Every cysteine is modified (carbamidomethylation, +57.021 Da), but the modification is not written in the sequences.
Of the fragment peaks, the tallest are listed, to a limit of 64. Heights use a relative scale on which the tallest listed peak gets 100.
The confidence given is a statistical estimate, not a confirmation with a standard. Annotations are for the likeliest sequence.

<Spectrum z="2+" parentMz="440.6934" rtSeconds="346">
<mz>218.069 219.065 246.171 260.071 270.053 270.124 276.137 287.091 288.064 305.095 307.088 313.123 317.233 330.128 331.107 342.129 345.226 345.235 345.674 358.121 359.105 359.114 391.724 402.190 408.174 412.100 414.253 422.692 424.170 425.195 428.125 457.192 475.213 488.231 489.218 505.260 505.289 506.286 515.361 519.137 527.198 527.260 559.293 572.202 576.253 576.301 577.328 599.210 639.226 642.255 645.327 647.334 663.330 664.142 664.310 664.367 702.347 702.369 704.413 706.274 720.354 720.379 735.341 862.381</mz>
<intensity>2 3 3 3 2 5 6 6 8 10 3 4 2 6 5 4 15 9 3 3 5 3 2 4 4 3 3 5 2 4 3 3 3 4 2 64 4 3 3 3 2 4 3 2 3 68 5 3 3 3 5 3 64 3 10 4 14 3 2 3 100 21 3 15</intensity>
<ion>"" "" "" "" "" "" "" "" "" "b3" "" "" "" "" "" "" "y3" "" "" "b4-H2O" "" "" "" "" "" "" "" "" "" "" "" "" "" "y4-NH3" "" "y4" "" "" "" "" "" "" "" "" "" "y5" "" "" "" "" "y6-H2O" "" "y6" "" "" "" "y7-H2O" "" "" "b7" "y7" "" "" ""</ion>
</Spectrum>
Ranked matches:
  CGSACVAR (near certain, 99%)
PTMs: only the fixed ones
Monoisotopic mass: 879.3691 Da
Mass error: +3.6 ppm
Share of listed intensity explained: 61%
Cleavages seen: 6 of 7
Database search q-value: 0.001
Precursor neutral mass: 879.372 Da
Cleavage: one end was not made by the enzyme
Order taken from the database: V6-A7

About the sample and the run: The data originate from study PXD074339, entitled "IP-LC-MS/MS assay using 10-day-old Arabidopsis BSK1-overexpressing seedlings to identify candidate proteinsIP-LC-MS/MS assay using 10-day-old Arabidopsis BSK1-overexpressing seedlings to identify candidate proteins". Species sampled: Arabidopsis thaliana. Recorded for this sample: material: seedlings; time: 10 days; extract: anti-GFP immunoprecipitation. For digestion, trypsin was used. Acquisition details: instrument timsTOF Pro, fragmentation CID.